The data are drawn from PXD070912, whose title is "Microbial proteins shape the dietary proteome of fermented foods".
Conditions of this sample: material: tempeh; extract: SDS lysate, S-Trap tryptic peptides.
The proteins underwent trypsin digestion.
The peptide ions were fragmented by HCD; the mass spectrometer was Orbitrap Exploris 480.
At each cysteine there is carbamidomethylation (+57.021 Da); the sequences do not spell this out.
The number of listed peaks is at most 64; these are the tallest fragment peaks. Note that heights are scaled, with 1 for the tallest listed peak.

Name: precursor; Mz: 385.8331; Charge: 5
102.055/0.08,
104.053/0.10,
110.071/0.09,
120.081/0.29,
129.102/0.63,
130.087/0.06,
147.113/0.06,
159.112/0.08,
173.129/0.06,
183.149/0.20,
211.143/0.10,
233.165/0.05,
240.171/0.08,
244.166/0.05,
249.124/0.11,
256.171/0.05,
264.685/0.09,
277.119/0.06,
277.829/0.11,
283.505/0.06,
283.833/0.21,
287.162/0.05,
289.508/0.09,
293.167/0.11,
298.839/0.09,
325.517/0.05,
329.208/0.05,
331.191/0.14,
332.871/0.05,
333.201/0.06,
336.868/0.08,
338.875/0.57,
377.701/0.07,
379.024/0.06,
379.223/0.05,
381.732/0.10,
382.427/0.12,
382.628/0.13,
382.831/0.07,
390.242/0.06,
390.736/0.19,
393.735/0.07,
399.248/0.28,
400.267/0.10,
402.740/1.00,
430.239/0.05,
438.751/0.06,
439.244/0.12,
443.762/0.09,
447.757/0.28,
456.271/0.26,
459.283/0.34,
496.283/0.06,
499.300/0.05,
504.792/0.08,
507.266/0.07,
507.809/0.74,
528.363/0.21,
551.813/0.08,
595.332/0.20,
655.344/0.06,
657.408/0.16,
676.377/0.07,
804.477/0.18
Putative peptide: KKPEKVSNPLFEKRPK [0.99]
Mods: none
Elemental formula: C88H149N25O23
Calculated mass: 1924.1258 Da
Error: +1.7 ppm
Order taken from the database: P3-S7
Peak identities: 402.740 y_6++, 507.809 y_8++, 129.102 b_2++, 338.875 y_8+++, 459.283 y_7++, 120.081 imm. F, 399.248 b_7++, 447.757 b_8-NH3++, 456.271 b_8++, 528.363 y_4, 183.149 internal PL-CO, 390.736 b_7-NH3++, 804.477 y_6, 657.408 y_5, 382.628 p-NH3^5 iso1, 382.427 p-NH3^5, 249.124 internal FE-CO, 400.267 y_3, 211.143 internal PL, 264.685 y_4++, 504.792 b_9++, 102.055 imm. E, 336.868 b_9+++, 240.171 b_2-NH3, 382.831 p-NH3^5 iso2, 393.735 y_6-H2O++, 655.344 internal PEKVSN, 277.119 internal FE, 496.283 b_9-NH3++, 147.113 y_1, 390.242 b_7-H2O++, 130.087 y_1-NH3, 244.166 y_2, 499.300 y_8-NH3++, 329.208 y_5++, 256.171 y_4-NH3++